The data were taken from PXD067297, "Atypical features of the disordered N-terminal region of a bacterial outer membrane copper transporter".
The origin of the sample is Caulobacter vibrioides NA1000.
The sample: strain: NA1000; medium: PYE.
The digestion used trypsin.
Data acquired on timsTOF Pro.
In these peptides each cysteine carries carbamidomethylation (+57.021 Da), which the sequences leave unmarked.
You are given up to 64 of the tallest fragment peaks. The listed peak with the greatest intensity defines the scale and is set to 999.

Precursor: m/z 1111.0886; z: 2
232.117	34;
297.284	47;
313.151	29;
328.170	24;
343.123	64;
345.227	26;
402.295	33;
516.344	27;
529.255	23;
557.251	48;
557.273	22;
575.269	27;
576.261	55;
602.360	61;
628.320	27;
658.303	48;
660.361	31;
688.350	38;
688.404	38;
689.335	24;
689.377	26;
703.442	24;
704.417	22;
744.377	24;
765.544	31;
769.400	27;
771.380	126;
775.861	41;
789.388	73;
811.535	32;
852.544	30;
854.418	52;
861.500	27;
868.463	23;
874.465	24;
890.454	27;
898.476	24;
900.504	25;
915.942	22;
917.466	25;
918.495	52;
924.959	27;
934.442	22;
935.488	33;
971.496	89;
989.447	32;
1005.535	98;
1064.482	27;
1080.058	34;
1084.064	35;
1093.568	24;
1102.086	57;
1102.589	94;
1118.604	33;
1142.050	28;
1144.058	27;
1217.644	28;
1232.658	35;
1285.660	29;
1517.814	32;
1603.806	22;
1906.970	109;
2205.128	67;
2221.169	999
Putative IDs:
1. TIDSSALTTVNLSGTGTSLGIGR - 0.90
Modified residues: none
Molecular formula: C92H161N27O36
Theoretical neutral mass: 2220.1598 Da
Mass error: +1.3 ppm
Intensity explained: 56%
Cleavages seen: 10 of 22
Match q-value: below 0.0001
Organism: Caulobacter vibrioides
Cleavage: one end was not made by the enzyme
Residues the ladder does not order: T1-A6, G14-T17, S18-G20, I21-R23
Fragment matches: 345.227 -> y(3) | 557.251 -> b(6)-H2O | 575.269 -> b(6) | 602.360 -> y(6) | 688.350 -> b(7) | 771.380 -> b(8)-H2O | 789.388 -> b(8) | 890.454 -> b(9) | 900.504 -> y(10)-H2O | 918.495 -> y(10) | 971.496 -> b(10)-H2O | 1005.535 -> y(11) | 1102.086 -> prec-H2O 2+ | 1102.589 -> prec-NH3 2+ | 1118.604 -> y(12) | 1232.658 -> y(13) | 1285.660 -> b(13)-H2O | 2221.169 -> prec